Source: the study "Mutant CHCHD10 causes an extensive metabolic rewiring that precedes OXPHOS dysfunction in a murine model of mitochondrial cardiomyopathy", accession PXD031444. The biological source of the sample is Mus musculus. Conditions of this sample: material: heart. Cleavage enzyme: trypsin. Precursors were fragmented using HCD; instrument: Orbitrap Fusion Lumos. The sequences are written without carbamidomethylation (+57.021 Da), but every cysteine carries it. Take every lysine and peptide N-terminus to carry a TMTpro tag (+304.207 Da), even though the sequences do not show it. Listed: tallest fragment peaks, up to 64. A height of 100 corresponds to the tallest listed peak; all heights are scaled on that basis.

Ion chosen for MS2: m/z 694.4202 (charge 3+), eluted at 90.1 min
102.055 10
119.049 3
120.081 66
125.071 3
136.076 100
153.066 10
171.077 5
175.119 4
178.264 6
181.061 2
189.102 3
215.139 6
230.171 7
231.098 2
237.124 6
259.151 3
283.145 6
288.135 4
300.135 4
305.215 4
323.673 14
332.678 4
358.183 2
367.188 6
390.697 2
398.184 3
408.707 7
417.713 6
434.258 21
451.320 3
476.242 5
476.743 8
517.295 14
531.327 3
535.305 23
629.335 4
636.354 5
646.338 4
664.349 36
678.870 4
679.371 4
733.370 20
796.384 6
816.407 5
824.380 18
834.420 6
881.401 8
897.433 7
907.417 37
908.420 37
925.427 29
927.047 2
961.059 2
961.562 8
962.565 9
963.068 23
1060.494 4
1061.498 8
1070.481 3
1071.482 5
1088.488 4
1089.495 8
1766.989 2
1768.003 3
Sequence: SLLEKELESVGIR (60%); else another sequence or form (40%)
Interpreted peaks: imm. E at 102.06; y1 at 175.12; whole tag at 305.22; y5 at 531.33